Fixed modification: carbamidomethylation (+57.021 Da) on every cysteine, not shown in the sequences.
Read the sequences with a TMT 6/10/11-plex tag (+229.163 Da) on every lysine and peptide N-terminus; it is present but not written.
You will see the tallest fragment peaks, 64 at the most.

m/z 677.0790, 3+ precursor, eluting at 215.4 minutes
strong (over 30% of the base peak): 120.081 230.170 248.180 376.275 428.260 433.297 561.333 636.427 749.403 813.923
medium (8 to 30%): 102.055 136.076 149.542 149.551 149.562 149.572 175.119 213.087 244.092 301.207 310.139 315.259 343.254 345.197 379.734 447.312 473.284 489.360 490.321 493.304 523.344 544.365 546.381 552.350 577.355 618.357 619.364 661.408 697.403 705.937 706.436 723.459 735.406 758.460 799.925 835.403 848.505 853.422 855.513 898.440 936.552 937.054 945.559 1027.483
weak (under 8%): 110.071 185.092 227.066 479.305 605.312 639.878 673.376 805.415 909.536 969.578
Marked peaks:
- 376.275: y1 +K
- 523.344: y2 +F
- 636.427: y3 +L
- 848.505: y5 +PD
- 945.559: y6 +P
- 473.284: y6^2
- 705.937: y10^2
- 343.254: b1 +L
- 490.321: b2 +F
- 619.364: b3 +E
- 493.304: b6^2 +PLR
- 697.403: b10^2
- 315.259: a1
- 310.139: int PPD
- 102.055: imm E
- 120.081: imm F
- 230.170: intact tag
- 706.436: y10^2 iso1
Shortlist: {"LFEPLRVPPDLFK": "99%"}
Modified residues: only the fixed ones
Monoisotopic mass: 2028.2178 Da
Precursor mass error: -1.3 ppm
Matched intensity: 38%
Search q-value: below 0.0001
Stretches of unproven order: P4-R6, P9-D10

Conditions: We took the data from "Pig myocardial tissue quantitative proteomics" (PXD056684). The sample analysed here came from Sus scrofa domesticus. Conditions of this sample: strain: Large White; material: myocardial tissue. Proteolysis: trypsin. Mass spectrometer Orbitrap Fusion, fragmentation HCD.